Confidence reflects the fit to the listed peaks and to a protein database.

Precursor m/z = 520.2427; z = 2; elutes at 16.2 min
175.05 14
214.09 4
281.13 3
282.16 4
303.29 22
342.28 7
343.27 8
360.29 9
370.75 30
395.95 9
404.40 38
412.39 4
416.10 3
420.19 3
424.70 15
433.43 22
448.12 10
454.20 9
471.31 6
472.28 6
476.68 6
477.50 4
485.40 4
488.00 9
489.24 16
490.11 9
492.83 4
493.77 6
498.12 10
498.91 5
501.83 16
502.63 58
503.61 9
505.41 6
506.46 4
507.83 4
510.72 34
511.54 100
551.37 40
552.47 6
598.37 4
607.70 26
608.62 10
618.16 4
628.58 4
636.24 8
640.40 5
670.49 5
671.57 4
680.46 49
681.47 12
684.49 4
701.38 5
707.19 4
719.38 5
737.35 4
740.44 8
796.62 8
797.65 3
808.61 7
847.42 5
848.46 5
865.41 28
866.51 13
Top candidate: SSGQEFTGAR
Probability: 0.99
PTMs: none; Formula: C42H66N14O17; Theoretical neutral mass: 1038.4730 Da; Explained intensity: 51%; Cleavages seen: 5 of 9; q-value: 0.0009; From protein: Cilia-and flagella-associated protein 44 (A0A8W8KXQ6); Observed mass: 1038.471 Da
Fragment assignments: 175.05 b2 or y1, 214.09 b3-H2O, 303.29 y3, 342.28 b4-H2O, 343.27 b4-NH3, 360.29 b4, 404.40 y4, 433.43 y8++, 471.31 b5-H2O, 472.28 b5-NH3, 489.24 b5, 511.54 precursor-H2O++, 551.37 y5, 552.47 y5 13C, 618.16 b6-H2O, 636.24 b6, 680.46 y6, 681.47 y6 13C, 719.38 b7-H2O, 737.35 b7, 865.41 y8 or b9

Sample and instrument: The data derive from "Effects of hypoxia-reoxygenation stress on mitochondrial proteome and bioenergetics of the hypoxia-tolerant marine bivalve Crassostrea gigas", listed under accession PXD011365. The sample material stems from Magallana gigas. Conditions of this sample: material: gill mitochondria. Digestion enzyme: trypsin. Acquired with CID fragmentation. The fragment scans are low resolution (about ±0.5 m/z).